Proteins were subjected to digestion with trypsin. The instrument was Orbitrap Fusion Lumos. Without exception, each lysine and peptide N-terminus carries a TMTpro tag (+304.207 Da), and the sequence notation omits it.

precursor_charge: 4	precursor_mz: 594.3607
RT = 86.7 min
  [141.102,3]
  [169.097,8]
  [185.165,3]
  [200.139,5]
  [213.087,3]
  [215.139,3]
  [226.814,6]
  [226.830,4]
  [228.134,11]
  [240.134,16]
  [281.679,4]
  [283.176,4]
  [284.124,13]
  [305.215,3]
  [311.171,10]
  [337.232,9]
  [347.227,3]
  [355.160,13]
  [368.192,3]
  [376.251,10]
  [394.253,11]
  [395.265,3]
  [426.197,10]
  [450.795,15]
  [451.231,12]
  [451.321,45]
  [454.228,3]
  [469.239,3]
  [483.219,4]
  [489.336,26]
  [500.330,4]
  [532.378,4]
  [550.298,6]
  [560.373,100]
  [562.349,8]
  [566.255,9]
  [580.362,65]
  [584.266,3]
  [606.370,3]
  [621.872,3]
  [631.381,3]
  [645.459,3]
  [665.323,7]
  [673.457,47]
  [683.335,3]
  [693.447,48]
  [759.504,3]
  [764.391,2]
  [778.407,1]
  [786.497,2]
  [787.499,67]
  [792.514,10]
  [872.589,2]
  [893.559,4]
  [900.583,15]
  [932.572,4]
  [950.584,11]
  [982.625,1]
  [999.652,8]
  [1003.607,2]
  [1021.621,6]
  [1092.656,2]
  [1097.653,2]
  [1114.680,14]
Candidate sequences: {"ALAINLVDPAAAGTVIEK": "99%"}
Mods: only the fixed ones
Calculated monoisotopic mass: 2373.4128 Da
Precursor error: +0.4 ppm
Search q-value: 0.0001
Measured neutral mass: 2373.414 Da
Order not shown by the fragments: P9-A10
Matched peaks:
mz,ion
141.10,int PA-28
169.10,int PA
200.14,int IN-28
213.09,int DP
228.13,int IN
240.13,int PAA
281.68,y2-18^2
284.12,int DPA
305.22,cleaved tag
311.17,int PAAA
347.23,y3^2
355.16,int DPAA
368.19,int PAAAG
376.25,b1
451.32,y1
469.24,int PAAAGT
489.34,b2
532.38,a3
560.37,b3
562.35,y2-18
580.36,y2
621.87,y10-18^2
645.46,a4
673.46,b4
693.45,y3
759.50,a5
787.50,b5
792.51,y4
872.59,a6
893.56,y5
900.58,b6
932.57,y6-18
950.58,y6
982.63,b7-17
999.65,b7
1003.61,y7-18
1021.62,y7
1092.66,y8
1097.65,b8-17
1114.68,b8